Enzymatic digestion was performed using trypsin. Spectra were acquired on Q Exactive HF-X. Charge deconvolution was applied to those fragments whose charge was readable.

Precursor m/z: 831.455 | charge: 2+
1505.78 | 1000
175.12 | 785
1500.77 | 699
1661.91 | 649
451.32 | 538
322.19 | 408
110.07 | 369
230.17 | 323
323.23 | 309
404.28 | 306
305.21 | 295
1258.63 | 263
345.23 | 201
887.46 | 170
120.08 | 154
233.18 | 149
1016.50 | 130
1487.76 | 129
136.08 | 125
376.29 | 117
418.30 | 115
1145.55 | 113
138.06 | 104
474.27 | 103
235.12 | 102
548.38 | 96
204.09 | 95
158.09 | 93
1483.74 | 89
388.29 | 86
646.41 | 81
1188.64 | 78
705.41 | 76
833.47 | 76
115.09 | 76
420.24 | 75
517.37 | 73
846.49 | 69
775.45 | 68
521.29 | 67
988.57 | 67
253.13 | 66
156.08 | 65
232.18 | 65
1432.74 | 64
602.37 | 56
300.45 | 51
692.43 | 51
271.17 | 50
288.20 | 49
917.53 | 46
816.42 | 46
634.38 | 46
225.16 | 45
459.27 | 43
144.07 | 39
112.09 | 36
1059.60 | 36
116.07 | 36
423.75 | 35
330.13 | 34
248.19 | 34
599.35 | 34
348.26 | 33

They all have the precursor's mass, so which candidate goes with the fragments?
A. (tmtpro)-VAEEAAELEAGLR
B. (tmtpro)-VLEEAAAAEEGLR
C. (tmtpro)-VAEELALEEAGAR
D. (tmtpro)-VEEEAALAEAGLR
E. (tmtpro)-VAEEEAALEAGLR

It is B, (tmtpro)-VLEEAAAAEEGLR.

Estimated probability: 99%
Interpreted peaks:
ion	m/z
y1	175.12
y2	288.20
y3	345.23
y4	474.27
y8	816.42
y9	887.46
y10	1016.50
y11	1145.55
y12	1258.63
b1	404.28
b2	517.37
b3	646.41
b4	775.45
b5	846.49
b6	917.53
b7	988.57
b8	1059.60
b9	1188.64
y1-NH3	158.09
y2-NH3	271.17
a1	376.29
prec	1661.91
EEA internal	330.13
immonium R-NH3	112.09
intact tag	305.21